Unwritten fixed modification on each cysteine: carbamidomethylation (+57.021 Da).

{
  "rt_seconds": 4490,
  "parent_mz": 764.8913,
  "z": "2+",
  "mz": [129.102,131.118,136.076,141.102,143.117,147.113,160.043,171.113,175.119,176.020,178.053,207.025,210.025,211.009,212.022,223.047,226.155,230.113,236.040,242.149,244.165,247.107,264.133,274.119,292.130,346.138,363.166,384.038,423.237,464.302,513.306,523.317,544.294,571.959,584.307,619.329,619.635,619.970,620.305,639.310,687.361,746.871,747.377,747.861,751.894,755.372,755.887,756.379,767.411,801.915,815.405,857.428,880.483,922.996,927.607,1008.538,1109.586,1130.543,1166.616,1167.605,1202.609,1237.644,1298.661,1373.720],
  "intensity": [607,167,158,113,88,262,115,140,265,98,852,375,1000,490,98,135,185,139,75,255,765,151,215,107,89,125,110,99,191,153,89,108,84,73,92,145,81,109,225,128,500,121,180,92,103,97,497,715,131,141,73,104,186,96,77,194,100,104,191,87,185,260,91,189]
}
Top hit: QYAGTGALKTDFTR
P(correct): 99%
Not ruled out: none in contention
Molecular formula: C67H105N19O22
Calculated mass: 1527.7682 Da
Share of listed intensity explained: 32%
Bond coverage: 9 of 13
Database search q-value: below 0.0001
Measured neutral mass: 1527.768 Da
Order not shown by the fragments: Q1-Y2, G6-A7, T10-D11, F12-T13
Peak annotations: y1 (175.119), y3 (423.237), y5 (639.310), y6 (767.411), y7 (880.483), y9 (1008.538), y10 (1109.586), y11 (1166.616), y12 (1237.644), y12²⁺ (619.329), b2 (292.130), b3 (363.166), b2-H2O (274.119), b3-NH3 (346.138), a2 (264.133), precursor-H2O²⁺ (755.887), precursor-NH3²⁺ (756.379), int AGT (230.113), int GAL (242.149), imm. Y (136.076)

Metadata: Species listed for the study: Homo sapiens and Mus musculus. Protease: trypsin. Instrument of acquisition: Q Exactive.